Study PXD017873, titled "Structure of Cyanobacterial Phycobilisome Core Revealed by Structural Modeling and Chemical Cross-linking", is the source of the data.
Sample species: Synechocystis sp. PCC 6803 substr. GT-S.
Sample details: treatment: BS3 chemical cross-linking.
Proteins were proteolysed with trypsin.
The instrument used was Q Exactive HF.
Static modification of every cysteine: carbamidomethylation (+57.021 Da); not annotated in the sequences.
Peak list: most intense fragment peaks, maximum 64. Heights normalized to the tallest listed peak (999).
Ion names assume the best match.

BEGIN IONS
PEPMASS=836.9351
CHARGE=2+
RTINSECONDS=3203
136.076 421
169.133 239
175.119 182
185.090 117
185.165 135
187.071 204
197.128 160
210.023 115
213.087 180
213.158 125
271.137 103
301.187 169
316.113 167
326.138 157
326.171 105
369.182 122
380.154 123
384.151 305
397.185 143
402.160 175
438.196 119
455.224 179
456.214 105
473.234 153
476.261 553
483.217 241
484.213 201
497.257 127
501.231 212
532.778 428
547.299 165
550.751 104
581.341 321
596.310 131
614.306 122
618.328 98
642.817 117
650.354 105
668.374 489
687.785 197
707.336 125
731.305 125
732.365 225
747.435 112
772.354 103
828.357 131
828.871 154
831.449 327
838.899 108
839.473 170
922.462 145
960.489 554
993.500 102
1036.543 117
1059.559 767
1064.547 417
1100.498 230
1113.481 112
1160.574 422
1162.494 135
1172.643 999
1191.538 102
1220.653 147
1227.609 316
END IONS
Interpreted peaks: {"1172.643": "y11+", "1059.559": "y10+", "960.489": "y9+", "476.261": "y4+", "831.449": "y8+", "384.151": "b4-H2O+", "483.217": "b5-H2O+", "501.231": "b5+", "175.119": "y1+", "213.087": "b2-H2O+", "402.160": "b4+", "547.299": "y5+", "473.234": "a5+", "596.310": "b6-H2O+", "614.306": "b6+", "618.328": "y6+"}
Suggested sequence: ETNGVIVEVNAAPGFR
Reliability: high
Alternatives: none
Formula: C73H117N21O24
Error: -1.4 ppm
Explained intensity: 38%
Bond coverage: 9 of 15
Protein's organism: Synechocystis sp.
Order not fixed by the main ion series: E1-G4, V9-N10, P13-F15